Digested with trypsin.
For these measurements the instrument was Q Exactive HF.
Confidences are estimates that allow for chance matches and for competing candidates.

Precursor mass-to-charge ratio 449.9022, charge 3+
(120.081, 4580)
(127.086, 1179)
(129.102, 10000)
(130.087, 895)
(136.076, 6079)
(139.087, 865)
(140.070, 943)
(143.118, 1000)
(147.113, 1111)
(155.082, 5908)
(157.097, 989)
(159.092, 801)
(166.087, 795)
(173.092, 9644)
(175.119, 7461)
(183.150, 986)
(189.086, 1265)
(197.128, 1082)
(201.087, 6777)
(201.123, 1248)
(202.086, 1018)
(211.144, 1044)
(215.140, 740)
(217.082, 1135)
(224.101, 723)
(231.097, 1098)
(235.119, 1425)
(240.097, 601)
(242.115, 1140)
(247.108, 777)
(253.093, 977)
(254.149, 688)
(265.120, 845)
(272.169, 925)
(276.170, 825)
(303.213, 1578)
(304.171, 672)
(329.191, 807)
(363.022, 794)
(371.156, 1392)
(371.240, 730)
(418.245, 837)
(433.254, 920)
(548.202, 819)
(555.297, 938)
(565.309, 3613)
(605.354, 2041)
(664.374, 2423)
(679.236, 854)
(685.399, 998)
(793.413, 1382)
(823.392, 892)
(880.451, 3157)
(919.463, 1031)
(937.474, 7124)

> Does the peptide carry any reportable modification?
None.

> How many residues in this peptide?
12 residues long.

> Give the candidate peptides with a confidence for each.
1) AELPGSEVDFKR, probability 0.99

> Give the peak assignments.
120.081  imm. F
127.086  int(PG-CO)
155.082  int(PG)
173.092  a2
175.119  y1
183.150  int(LP-CO)
189.086  int(SE-CO)
201.087  b2
211.144  int(LP)
217.082  int(SE)
224.101  int(PGS-H2O)
242.115  int(PGS)
276.170  int(FK)
303.213  y2
371.156  int(PGSE)
433.254  y3-NH3
565.309  y4
664.374  y5
793.413  y6
880.451  y7
919.463  y8-H2O
937.474  y8

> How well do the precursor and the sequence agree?
We calculate m/z 449.9016, so the error is +1.3 ppm.